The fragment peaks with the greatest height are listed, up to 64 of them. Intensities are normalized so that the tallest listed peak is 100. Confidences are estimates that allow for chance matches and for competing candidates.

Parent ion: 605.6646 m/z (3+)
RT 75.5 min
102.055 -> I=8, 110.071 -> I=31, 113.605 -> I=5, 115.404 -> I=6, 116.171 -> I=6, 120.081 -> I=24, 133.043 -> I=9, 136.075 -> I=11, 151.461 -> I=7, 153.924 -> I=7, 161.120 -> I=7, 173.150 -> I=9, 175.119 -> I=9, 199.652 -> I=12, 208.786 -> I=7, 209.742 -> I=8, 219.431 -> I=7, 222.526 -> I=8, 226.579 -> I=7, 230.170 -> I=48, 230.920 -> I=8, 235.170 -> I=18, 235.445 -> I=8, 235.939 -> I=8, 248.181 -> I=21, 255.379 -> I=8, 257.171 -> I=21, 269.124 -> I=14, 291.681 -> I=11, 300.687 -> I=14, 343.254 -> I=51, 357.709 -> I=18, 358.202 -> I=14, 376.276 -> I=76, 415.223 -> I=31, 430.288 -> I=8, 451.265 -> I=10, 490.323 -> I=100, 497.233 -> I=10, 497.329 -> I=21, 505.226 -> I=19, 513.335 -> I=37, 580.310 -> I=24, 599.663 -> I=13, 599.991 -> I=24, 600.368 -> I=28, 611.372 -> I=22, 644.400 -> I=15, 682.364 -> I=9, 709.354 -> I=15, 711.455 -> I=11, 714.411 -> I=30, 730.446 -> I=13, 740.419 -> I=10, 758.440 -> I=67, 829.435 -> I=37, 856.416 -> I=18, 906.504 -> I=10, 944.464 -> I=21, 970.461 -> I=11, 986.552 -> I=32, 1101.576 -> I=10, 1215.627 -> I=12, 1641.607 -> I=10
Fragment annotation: 110.071 Imm-H | 120.081 Imm-F | 230.170 whole tag | 257.171 y2++ | 269.124 int. PGN | 291.681 y3-H2O++ | 300.687 y3++ | 343.254 b1+ | 357.709 y4++ | 376.276 y1+ | 415.223 y5++ | 490.323 b2+ | 497.233 int. PGNLD | 513.335 y2+ | 599.663 parent-H2O+++ | 599.991 parent-NH3+++ | 600.368 y3+ | 644.400 b4+ | 714.411 y4+ | 730.446 a5+ | 758.440 b5+ | 829.435 y5+ | 944.464 y6+ | 986.552 b7+ | 1101.576 b8+ | 1215.627 b9+
Interpretation: (+229.16)-IFPGNLDN(+0.98)NSHK(+229.16)
Est. probability: 0.99
Formula: C75[13C]8H129N19[15N]2O24; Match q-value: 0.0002; Measured neutral mass: 1813.972 Da; Residues the ladder does not order: P3-G4

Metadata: The sample was sourced from Felis catus. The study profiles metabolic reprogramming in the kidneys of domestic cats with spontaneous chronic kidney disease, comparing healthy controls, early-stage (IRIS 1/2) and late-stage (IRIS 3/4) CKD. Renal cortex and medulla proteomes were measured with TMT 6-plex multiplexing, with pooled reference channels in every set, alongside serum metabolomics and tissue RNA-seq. Conditions of this sample: material: kidney medulla. Proteolysis was carried out with trypsin. Mass spectrometer used: Orbitrap Fusion Lumos.